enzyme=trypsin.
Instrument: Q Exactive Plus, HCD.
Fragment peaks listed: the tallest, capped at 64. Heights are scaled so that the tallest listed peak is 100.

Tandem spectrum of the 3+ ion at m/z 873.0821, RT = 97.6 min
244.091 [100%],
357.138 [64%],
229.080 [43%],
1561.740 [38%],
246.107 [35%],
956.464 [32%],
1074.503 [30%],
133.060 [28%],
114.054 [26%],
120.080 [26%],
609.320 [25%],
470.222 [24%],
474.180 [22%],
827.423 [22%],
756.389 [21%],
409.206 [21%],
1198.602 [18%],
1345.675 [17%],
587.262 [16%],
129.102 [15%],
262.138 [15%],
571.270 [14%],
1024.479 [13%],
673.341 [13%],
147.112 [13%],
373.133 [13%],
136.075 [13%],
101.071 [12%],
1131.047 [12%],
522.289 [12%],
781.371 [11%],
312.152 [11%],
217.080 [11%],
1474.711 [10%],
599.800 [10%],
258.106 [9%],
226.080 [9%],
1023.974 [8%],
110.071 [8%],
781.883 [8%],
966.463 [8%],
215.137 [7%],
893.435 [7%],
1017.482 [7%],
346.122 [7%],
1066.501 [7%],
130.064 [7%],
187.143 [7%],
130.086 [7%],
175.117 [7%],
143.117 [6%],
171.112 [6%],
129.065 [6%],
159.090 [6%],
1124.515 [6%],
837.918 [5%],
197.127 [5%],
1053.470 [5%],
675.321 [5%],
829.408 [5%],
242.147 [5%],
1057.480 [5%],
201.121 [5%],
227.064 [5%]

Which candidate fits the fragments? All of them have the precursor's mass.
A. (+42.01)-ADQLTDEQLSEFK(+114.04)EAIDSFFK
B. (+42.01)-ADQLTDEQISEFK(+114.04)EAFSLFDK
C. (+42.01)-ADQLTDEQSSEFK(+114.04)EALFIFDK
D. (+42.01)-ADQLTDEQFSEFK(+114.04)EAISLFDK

(+42.01)-ADQLTDEQISEFK(+114.04)EAFSLFDK, candidate B.

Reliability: 0.99
Assignments: 147.112 -> y1 | 262.138 -> y2 | 409.206 -> y3 | 522.289 -> y4 | 609.320 -> y5 | 756.389 -> y6 | 827.423 -> y7 | 956.464 -> y8 | 1198.602 -> y9 | 599.800 -> y9^2+ | 1345.675 -> y10 | 673.341 -> y10^2+ | 1474.711 -> y11 | 1561.740 -> y12 | 781.371 -> y12^2+ | 837.918 -> y13^2+ | 966.463 -> y15^2+ | 1023.974 -> y16^2+ | 1074.503 -> y17^2+ | 1131.047 -> y18^2+ | 114.054 -> b1 | 229.080 -> b2 | 357.138 -> b3 | 470.222 -> b4 | 571.270 -> b5 | 129.102 -> y1-H2O | 130.086 -> y1-NH3 | 829.408 -> y13-NH3^2+ | 893.435 -> y14-NH3^2+ | 187.143 -> internal-LT-CO | 197.127 -> internal-LT-H2O | 201.121 -> internal-IS | 215.137 -> internal-LT | 217.080 -> internal-TD | 242.147 -> internal-QL | 244.091 -> internal-DQ | 258.106 -> internal-EQ | 346.122 -> internal-TDE | 373.133 -> internal-DEQ | 474.180 -> internal-TDEQ | 101.071 -> imm. Q | 120.080 -> imm. F | 1024.479 -> y16^2+ M+1